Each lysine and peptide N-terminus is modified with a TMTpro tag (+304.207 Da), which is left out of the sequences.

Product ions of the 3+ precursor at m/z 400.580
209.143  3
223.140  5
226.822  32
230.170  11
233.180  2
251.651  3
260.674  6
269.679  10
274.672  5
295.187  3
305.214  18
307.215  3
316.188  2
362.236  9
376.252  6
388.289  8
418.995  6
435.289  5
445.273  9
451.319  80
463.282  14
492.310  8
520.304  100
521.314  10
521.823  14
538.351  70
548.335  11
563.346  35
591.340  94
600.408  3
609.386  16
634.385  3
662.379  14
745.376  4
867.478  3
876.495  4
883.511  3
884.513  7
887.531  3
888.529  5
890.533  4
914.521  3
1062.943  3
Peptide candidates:
1. GTGAASK 0.99
PTMs: only the fixed ones | Formula: C39[13C]14H92N10[15N]4O16 | Bond coverage: 6 of 6 | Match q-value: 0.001 | Protein: Putative Zn-dependent protease (tldD, Q6MPA1) | Taxon: Bdellovibrio bacteriovorus | Measured neutral mass: 1198.718 Da | Residues whose order the peaks leave open: none
Annotated peaks: 520.304 is b3, 591.340 is b4, 451.319 is y1, 538.351 is y2, 563.346 is a4, 305.214 is cleaved tag, 609.386 is y3, 463.282 is b2, 662.379 is b5, 269.679 is y2²⁺, 445.273 is b2-H2O, 362.236 is b1, 492.310 is a3, 260.674 is y2-H2O²⁺, 435.289 is a2, 634.385 is a5

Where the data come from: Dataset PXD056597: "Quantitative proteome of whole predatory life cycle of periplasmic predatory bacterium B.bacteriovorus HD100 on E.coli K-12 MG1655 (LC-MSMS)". The biological source of the sample is Bdellovibrio bacteriovorus HD100. Conditions of this sample: strain: HD100 and K-12 MG1655; material: cell pellet; genotype: wild type; medium: Ca/HEPES buffer. The proteins underwent trypsin digestion. Instrument for these spectra: Orbitrap Fusion Lumos.